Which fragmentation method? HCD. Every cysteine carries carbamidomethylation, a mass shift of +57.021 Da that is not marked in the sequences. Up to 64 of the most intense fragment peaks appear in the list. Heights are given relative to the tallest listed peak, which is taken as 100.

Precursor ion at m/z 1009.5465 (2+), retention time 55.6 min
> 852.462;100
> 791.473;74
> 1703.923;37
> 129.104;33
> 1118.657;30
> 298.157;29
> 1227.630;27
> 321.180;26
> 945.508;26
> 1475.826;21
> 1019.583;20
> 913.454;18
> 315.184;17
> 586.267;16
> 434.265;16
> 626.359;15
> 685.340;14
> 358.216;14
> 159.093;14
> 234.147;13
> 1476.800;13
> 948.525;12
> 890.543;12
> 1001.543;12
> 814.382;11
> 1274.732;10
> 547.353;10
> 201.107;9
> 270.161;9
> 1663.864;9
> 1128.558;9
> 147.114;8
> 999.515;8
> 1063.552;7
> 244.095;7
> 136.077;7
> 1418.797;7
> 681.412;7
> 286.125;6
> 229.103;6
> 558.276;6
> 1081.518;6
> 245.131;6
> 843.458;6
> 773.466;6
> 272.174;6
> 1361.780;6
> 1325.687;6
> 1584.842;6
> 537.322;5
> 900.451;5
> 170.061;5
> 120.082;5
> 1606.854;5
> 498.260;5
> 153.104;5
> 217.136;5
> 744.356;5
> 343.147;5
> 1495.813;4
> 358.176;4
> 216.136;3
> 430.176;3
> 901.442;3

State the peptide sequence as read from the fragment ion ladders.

Given a precursor m/z of 1009.5465 and a charge of 2+, the neutral mass equals 2017.078 Da.

y series (read from the C-terminus; start 19.018, water plus a proton):
y1 147.114: +128.096 = K
y2 234.147: +87.033 = S
y3 321.180: +87.033 = S
y4 434.265: +113.085 = L/I
y5 547.353: +113.088 = L/I
y7 791.473: +244.120 = maybe F + P, or L/I + M; order not shown
y8 890.543: +99.070 = V
y9 1019.583: +129.040 = E
y10 1118.657: +99.074 = V
y ion 1361.780: +243.123 = maybe D + K, or R + S; order not shown
y ion 1418.797: +57.017 = G
y ion 1475.826: +57.029 = G
y ion 1606.854: +131.028 = M
y ion 1703.923: +97.069 = P
The gap from the last y ion to the whole peptide (MH+) is 314.16, which corresponds to maybe K + W; order not shown

Series: b; read from: N-terminus; start: a proton (1.007):
b2 315.184: +314.177 = maybe K + W; order not shown
b ion 744.356: +429.172 = a stretch of undetermined residues
b ion 900.451: +156.095 = maybe R, or G + V; order not shown
b ion 999.515: +99.064 = V
b ion 1128.558: +129.043 = E
b ion 1227.630: +99.072 = V
b ion 1584.842: +357.212 = a stretch of undetermined residues

Between the cleavages of b 744.356 and y 1361.780, by the precursor mass: 87.04 = S

What the steps support is [314.177 Da]PMGGS[156.095 Da]VEV[244.120 Da]LLSSK; they leave the rest open. L stands for leucine or isoleucine, which have the same mass.

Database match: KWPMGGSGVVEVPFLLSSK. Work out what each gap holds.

314.177: KW, 314.174 by calculation
156.095: GV, 156.090 by calculation
244.120: PF, 244.121 by calculation
The peptide's calculated mass is 2017.071 Da.

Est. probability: 99%
Peaks accounted for: Imm-F (120.08); y1-H2O (129.10); y1 (147.11); Imm-W (159.09); internal-PM-CO (201.11); y2-H2O (216.14); internal-PF-CO (217.14); internal-PM (229.10); y2 (234.15); internal-PF (245.13); internal-PMG (286.13); b2-NH3 (298.16); b2 (315.18); y3 (321.18); internal-PMGG (343.15); internal-PFL (358.22); internal-PMGGS (430.18); y4 (434.27); y5 (547.35); b7 (744.36); y7-H2O (773.47); y7 (791.47); y17-H2O 2+ (843.46); y17 2+ (852.46); y8 (890.54); b9 (900.45); y18 2+ (945.51); b10 (999.52); y9 (1019.58); y10 (1118.66); b11 (1128.56); b12 (1227.63); y13 (1361.78); y14 (1418.80); y15 (1475.83); b15 (1584.84); y16 (1606.85); y17 (1703.92)